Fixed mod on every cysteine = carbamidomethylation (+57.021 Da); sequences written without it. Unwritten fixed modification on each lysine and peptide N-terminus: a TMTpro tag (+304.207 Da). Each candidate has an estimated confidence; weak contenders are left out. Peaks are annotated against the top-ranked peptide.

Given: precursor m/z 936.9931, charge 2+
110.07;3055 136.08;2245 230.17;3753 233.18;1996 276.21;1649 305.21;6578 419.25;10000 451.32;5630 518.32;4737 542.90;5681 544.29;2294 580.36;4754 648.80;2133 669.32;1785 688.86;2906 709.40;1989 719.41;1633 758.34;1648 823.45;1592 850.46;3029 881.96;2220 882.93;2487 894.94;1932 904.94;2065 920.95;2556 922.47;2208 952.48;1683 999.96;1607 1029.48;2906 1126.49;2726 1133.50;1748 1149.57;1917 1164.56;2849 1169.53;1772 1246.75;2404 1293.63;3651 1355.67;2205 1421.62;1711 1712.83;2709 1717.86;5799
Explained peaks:
m/z 451.32: y(1)
m/z 580.36: y(2)
m/z 709.40: y(3)
m/z 823.45: y(4)
m/z 952.48: y(5)
m/z 1355.67: y(10)
m/z 419.25: b(1)
m/z 518.32: b(2)
m/z 850.46: b(6)
m/z 1164.56: b(9)
m/z 1293.63: b(10)
m/z 1149.57: y(8)-H2O
m/z 669.32: y(10)-H2O++
m/z 305.21: cleaved tag
Likeliest peptide: NVSTGSAENEEK
Posterior probability: 99%
Formula: C65[13C]14H131N17[15N]4O30
Calculated mass: 1871.9722 Da
Mass error: -0.3 ppm
Bonds covered: 8 of 11
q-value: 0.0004
Protein: C-Jun-amino-terminal kinase-interacting protein 4 (SPAG9, O60271)
Protein positions: 327-338
Taxon: Homo sapiens
Neutral mass: 1871.972 Da
Order not shown by the fragments: S3-S6

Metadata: Species sampled: Homo sapiens. The sample: run type: fraction series; material: spinal cord tissue; extract: high-pH reversed-phase peptide fraction; fraction: 49. The enzyme used for digestion was trypsin. Instrument = Orbitrap Astral; fragmentation = HCD.